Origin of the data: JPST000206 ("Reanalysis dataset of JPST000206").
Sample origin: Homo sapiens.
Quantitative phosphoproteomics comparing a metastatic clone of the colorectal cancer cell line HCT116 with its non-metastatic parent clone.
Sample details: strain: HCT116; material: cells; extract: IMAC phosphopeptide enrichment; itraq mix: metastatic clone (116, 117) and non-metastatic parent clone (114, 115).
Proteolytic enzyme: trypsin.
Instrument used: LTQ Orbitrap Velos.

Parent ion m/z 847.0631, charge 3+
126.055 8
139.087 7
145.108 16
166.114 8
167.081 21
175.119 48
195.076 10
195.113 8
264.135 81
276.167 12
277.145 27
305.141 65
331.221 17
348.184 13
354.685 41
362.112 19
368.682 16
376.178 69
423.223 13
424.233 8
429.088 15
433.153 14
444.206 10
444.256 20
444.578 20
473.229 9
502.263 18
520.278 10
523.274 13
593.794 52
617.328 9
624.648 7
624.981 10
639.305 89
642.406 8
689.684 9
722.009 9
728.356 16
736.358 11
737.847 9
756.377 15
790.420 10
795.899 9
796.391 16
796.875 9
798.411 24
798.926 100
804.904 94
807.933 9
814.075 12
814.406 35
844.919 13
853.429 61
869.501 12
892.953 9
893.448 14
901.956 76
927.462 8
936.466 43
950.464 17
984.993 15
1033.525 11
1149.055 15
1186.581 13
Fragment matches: 145.108 -> cleaved tag | 166.114 -> y2++ | 175.119 -> y1 | 195.113 -> int. PP | 277.145 -> a1 | 305.141 -> b1 | 331.221 -> y2 | 348.184 -> a2 | 362.112 -> int. PPS[Phospho] | 376.178 -> b2 | 423.223 -> int. PPVE | 424.233 -> int. PPVE isotope | 433.153 -> int. APPS[Phospho] | 473.229 -> b3 | 520.278 -> int. PPPVE | 593.794 -> y10++ | 617.328 -> int. PPPPVE | 639.305 -> b5-H3PO4 | 722.009 -> y19+++ | 736.358 -> b6-H3PO4 | 756.377 -> y13++ | 795.899 -> y14-H2O++ | 796.391 -> y14-NH3++ | 804.904 -> y14++ | 814.406 -> precursor-H3PO4+++ | 844.919 -> y15-NH3++ | 853.429 -> y15++ | 892.953 -> y16-H2O++ | 893.448 -> y16-NH3++ | 901.956 -> y16++ | 936.466 -> y17-H3PO4++ | 984.993 -> y18-H3PO4++ | 1033.525 -> y19-H3PO4++ | 1186.581 -> y10
Ranked matches: {"[iTRAQ4plex]-C[Carbamidomethyl]APPS[Phospho]PPPPVEPATQEEAERR": "99%"}
PTMs: an iTRAQ 4-plex tag on the N-terminus, carbamidomethylation on C1 and phosphorylation on S5 | Formula: C102[13C]3H168N30[15N]O38PS | Precursor error: -0.8 ppm | Matched intensity: 62% | Bonds covered: 10 of 20 | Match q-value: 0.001 | Protein match: Centriole, cilia and spindle-associated protein (CCSAP, Q6IQ19) | Location: 76-96 | Species: Homo sapiens | Precursor neutral mass: 2538.167 Da | Stretches of unproven order: P4-S5, P9-E11, P12-E19